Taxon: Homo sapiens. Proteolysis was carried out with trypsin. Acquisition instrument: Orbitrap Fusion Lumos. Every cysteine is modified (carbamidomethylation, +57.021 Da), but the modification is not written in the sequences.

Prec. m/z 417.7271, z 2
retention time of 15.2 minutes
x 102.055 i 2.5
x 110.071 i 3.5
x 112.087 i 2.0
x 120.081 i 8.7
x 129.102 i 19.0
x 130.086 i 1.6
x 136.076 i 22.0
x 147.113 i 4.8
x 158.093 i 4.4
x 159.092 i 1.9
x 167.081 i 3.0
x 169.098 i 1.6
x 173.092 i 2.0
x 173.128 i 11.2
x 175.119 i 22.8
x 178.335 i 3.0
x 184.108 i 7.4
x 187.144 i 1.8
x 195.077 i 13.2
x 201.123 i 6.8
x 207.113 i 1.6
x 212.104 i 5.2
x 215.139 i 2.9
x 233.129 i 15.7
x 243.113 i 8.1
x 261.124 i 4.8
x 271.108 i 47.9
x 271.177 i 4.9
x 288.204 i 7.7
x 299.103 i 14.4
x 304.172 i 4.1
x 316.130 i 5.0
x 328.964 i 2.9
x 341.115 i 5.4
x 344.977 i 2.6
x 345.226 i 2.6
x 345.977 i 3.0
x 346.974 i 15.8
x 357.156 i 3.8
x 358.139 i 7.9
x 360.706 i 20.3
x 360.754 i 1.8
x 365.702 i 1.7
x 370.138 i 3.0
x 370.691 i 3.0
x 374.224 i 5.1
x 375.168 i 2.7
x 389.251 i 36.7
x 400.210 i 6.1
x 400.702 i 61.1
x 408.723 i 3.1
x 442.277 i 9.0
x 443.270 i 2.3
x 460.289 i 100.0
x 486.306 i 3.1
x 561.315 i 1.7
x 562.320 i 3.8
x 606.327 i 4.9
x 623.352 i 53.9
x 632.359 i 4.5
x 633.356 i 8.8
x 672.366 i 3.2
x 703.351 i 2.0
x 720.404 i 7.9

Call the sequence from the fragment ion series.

The precursor, m/z 417.7271 with charge state 2+, has neutral mass 833.440 Da.

From the C-terminus, the y series, with water plus one proton (19.018) as its origin:
y1 175.119: +156.101 = R
y2 288.204: +113.085 = L/I
y3 389.251: +101.047 = T
y4 460.289: +71.038 = A
y5 623.352: +163.063 = Y
y6 720.404: +97.052 = P
MH+ exceeds the last y ion by 114.04, corresponding to N

We read the b series from the N-terminus, starting from a proton (1.007):
b2 212.104: +211.097 = a mass that would fit N + P
b3 375.168: +163.064 = Y

The assignment is NPYATLR, and calculation gives its mass as 833.440 Da. The mass differences alone cannot distinguish L from I.

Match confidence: 0.99
Identified fragments:
ion	m/z
R-NH3 immonium	112.087
Y immonium	136.076
y1-NH3	158.093
internal AT	173.092
y1	175.119
a2	184.108
internal TL-CO	187.144
b2-NH3	195.077
b2	212.104
internal TL	215.139
internal PY-CO	233.129
internal PY	261.124
y2-NH3	271.177
y2	288.204
b3-H2O	357.156
b3-NH3	358.139
y6^2	360.706
b3	375.168
y3	389.251
p-H2O^2	408.723
y4-H2O	442.277
y4	460.289
y5-NH3	606.327
y5	623.352
y6	720.404